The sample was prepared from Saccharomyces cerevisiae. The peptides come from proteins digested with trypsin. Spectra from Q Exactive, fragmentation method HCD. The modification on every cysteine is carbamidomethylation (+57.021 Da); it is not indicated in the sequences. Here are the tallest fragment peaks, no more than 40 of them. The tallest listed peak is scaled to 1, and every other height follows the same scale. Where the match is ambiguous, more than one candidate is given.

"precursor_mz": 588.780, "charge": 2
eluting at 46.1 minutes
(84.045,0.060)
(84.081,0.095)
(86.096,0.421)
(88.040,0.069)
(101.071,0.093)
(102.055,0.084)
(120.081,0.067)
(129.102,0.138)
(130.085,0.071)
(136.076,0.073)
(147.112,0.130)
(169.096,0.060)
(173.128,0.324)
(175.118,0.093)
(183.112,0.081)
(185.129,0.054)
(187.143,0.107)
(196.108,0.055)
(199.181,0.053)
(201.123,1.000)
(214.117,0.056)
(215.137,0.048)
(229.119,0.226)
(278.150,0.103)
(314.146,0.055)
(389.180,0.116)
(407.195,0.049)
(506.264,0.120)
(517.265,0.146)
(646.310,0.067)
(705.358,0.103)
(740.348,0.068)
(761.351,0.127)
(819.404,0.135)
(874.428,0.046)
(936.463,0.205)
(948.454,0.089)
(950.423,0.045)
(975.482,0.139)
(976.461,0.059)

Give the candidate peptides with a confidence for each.
DLENAQVEMK (prob. 99%)

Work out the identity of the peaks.
147.11 [y1] | 278.15 [y2] | 407.20 [y3] | 506.26 [y4] | 705.36 [y6] | 819.40 [y7] | 948.45 [y8] | 229.12 [b2] | 129.10 [y1-H2O] | 130.09 [y1-NH3] | 389.18 [y3-H2O] | 88.04 [a1] | 201.12 [a2] | 314.15 [int. NAQ] | 84.05 [immonium E-H2O] | 84.08 [immonium K-NH3] | 86.10 [immonium L/I] | 101.07 [immonium Q] | 102.06 [immonium E]

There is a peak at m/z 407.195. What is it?
The annotation at m/z 407.195 is y3, which stands for the last 3 residues (EMK), charge 1+.

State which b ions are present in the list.
b2.